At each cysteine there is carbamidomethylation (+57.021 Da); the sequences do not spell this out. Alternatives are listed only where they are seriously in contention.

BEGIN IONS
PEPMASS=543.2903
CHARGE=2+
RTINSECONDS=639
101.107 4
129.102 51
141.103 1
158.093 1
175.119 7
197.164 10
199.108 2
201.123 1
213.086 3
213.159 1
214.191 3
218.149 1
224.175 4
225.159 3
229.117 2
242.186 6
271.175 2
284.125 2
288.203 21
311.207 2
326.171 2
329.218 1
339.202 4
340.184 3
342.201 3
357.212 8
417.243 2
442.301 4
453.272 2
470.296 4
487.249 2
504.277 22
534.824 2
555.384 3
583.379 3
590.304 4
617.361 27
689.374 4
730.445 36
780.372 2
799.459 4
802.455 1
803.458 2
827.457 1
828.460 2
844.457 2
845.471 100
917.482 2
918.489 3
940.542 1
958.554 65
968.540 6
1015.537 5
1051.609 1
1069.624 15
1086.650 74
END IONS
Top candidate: APDLVQWTR (0.90)
Calculated mass: 1084.5665 Da
Error: -0.5 ppm
Bonds covered: 5 of 8
Observed mass: 1084.566 Da
Stretches of unproven order: A1-P2, Q6-T8
Peak annotations:
ion	m/z
a2	141.103
y1-NH3	158.093
y1	175.119
b3	284.125
y4	590.304
y5	689.374
y6	802.455
y7	917.482

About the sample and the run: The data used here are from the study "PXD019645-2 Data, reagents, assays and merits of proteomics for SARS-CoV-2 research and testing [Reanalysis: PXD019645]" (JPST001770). The peptides result from digestion with trypsin. Instrument of acquisition: Orbitrap Fusion Lumos.